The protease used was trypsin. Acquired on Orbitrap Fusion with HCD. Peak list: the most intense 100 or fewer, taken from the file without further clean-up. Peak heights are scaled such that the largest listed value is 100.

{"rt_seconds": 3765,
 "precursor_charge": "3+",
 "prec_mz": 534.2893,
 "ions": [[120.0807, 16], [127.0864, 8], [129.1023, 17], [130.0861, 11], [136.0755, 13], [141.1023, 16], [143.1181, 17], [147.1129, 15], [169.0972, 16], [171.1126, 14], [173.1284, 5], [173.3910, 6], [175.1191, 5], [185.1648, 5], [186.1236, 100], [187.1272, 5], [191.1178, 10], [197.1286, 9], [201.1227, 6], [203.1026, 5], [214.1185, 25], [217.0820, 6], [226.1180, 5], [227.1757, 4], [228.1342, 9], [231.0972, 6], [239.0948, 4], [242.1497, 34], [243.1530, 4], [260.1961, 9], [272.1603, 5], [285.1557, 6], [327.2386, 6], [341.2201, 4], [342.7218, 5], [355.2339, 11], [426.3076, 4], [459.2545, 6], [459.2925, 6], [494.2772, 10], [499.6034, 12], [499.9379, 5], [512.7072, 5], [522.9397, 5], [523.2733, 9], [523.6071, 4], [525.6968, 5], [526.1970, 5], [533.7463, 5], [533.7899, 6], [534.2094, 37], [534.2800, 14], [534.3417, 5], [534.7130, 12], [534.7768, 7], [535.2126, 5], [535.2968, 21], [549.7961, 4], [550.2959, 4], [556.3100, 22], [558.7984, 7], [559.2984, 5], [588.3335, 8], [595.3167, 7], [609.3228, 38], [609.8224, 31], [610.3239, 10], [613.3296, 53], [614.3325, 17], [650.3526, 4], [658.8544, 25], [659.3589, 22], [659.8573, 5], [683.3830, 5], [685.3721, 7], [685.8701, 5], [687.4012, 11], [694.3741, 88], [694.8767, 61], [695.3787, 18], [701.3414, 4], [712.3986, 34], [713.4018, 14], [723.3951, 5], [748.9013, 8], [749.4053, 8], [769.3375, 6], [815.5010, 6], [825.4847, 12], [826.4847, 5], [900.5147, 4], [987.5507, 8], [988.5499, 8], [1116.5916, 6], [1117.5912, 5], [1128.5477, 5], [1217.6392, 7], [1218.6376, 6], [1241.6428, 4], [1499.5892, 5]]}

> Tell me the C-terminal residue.
Lysine, K.

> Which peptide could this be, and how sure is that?
NVAVTEGDKVEAQIK
Reliability: 99%

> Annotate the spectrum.
129.1023: y1-H2O | 130.0861: y1-NH3 | 143.1181: int VA-CO | 147.1129: y1 | 171.1126: int VA | 173.1284: int VT-CO | 186.1236: a2 | 187.1272: a2 iso1 | 201.1227: int VT | 203.1026: int TE-CO | 214.1185: b2 | 231.0972: int TE | 242.1497: int QI | 243.1530: int QI iso1 | 260.1961: y2 | 272.1603: int AVT | 285.1557: b3 | 459.2925: y4 | 494.2772: y9^2 | 549.7961: y10-H2O^2 | 550.2959: y10-H2O^2 iso1 | 558.7984: y10^2 | 559.2984: y10^2 iso1 | 588.3335: y5 | 609.3228: y11^2 | 609.8224: y11^2 iso1 | 610.3239: y11^2 iso2 | 658.8544: y12^2 | 659.3589: y12^2 iso1 | 659.8573: y12^2 iso2 | 685.3721: y13-H2O^2 | 685.8701: y13-H2O^2 iso1 | 687.4012: y6 | 694.3741: y13^2 | 694.8767: y13^2 iso1 | 695.3787: y13^2 iso2 | 769.3375: b8-NH3 | 815.5010: y7 | 987.5507: y9 | 988.5499: y9 iso1 | 1116.5916: y10 | 1117.5912: y10 iso1 | 1217.6392: y11 | 1218.6376: y11 iso1

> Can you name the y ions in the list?
y1, y2, y4, y5, y6, y7, y9, y10, y11, y12 and y13.

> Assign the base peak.
m/z 186.1236 represents a2, namely the first 2 residues (NV), charge 1+, minus CO.

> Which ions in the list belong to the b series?
b2 and b3.

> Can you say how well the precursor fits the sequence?
The m/z calculates to 534.2895, so the error is -0.5 ppm.